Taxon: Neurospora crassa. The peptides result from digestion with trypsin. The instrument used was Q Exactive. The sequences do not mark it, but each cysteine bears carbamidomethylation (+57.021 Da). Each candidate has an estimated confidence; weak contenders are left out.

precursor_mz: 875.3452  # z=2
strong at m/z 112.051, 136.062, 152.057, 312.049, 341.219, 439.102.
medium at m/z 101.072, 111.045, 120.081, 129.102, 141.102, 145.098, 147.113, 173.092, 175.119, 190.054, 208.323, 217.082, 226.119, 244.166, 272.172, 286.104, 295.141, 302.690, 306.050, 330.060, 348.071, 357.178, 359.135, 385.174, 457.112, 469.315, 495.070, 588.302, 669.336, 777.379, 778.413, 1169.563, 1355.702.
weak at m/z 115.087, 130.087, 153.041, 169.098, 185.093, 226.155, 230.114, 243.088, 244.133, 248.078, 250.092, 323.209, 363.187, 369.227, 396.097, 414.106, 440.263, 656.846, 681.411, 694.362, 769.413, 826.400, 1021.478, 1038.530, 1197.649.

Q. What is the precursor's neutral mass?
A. Result 1748.676 Da; calc: (m/z − 1.00728) × 2.

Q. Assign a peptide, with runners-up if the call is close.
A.
  TDS(ph)VMS(ph)AENADKPPK: 0.95

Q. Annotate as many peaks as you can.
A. 129.102 y1-H2O, 130.087 y1-NH3, 147.113 y1, 217.082 b2, 226.155 y2-H2O, 244.166 y2, 286.104 b3-H3PO4, 323.209 y3-H2O, 341.219 y3, 385.174 b4-H3PO4, 469.315 y4, 1038.530 y10-H3PO4, 1169.563 y11-H3PO4

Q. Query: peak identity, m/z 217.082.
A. The annotation at m/z 217.082 is b2, which stands for the first 2 residues (TD), charge 1+.

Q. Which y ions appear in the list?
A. y1, y2, y3 and y4.